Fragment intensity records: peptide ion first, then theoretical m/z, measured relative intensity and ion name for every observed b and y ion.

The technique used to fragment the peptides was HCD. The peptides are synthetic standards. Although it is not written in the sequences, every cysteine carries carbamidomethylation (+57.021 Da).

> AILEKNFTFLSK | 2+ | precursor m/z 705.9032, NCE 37
147.113  3999 "y1"
185.128  10000 "b2"
234.145  9600 "y2"
298.213  2500 "b3"
347.229  3201 "y3"
427.255  700 "b4"
492.779  1000 "y8++"
494.297  3000 "y4"
555.350  200 "b5"
557.301  400 "y9++"
595.345  2800 "y5"
613.843  500 "y10++"
669.393  700 "b6"
670.385  400 "y11++"
742.413  2500 "y6"
816.461  500 "b7"
856.456  3501 "y7"
917.509  600 "b8"
984.551  2600 "y8"
1064.578  400 "b9"
1113.594  1801 "y9"
1226.678  1300 "y10"

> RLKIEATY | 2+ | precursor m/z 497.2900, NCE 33
182.081  10000 "y1"
256.189  300 "b4++"
270.192  1400 "b2"
283.129  8799 "y2"
320.711  1100 "b5++"
354.166  300 "y3"
356.229  2800 "b6++"
398.287  1500 "b3"
406.753  4900 "b7++"
483.209  200 "y4"
511.371  2500 "b4"
640.414  7998 "b5"
711.451  7402 "b6"
812.499  2800 "b7"

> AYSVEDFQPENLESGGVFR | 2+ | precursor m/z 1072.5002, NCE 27
175.119  300 "y1"
235.108  400 "b2"
322.140  700 "b3"
322.187  500 "y2"
421.208  100 "b4"
478.277  200 "y4"
535.299  300 "y5"
550.251  300 "b5"
602.801  100 "y11++"
622.331  900 "y6"
665.278  400 "b6"
751.373  800 "y7"
812.346  700 "b7"
864.457  400 "y8"
940.405  700 "b8"
978.500  600 "y9"
1107.543  300 "y10"
1204.596  10000 "y11"
1332.654  1600 "y12"
1479.723  800 "y13"
1594.750  1100 "y14"
1723.792  800 "y15"